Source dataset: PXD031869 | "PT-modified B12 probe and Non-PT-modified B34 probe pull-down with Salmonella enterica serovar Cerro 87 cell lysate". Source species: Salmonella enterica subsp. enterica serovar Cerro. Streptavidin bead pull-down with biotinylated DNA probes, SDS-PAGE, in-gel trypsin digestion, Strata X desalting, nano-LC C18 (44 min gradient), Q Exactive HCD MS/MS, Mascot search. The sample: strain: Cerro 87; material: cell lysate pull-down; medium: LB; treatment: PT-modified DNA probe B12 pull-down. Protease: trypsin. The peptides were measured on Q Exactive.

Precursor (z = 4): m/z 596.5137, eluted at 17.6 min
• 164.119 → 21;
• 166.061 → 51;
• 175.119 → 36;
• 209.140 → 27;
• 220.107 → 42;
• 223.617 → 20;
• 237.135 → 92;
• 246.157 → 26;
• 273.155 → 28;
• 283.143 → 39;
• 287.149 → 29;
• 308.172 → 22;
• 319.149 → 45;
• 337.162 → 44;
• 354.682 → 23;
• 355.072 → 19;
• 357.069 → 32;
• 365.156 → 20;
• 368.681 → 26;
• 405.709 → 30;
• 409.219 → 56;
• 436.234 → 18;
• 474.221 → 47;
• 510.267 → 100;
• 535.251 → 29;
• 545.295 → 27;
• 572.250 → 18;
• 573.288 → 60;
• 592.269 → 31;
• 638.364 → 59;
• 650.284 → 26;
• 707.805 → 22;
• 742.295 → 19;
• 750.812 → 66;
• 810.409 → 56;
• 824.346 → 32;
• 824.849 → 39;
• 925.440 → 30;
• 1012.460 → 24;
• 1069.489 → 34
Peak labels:
y1 +R: 175.119
y2 +A: 246.157
y3 +Y: 409.219
y4 +T: 510.267
y5 +K: 638.364
y7 +GD: 810.409
y7++: 405.709
y8 +D: 925.440
y9 +S: 1012.460
y10 +G: 1069.489
y10++: 535.251
y11++ +N: 592.269
y14++ +SDD: 750.812
y15++ +F: 824.346
b2 +VH: 237.135
b3 +A: 308.172
b4 +Q: 436.234
b5 +H: 573.288
b5++: 287.149
b6++ +Y: 368.681
y14-NH3++: 742.295
a2: 209.140
a5: 545.295
int(HAQ): 337.162
int(HAQH): 474.221
y15++ isotope: 824.849
Top hit: VHAQHYFSDDNGSDGDKTYAR - 99%
PTMs: none; Formula: C101H143N31O37; Calculated mass: 2382.0261 Da; Precursor mass error: -0.2 ppm; Observed mass: 2382.026 Da; Residues the ladder does not order: V1-H2, S8-D10, G15-D16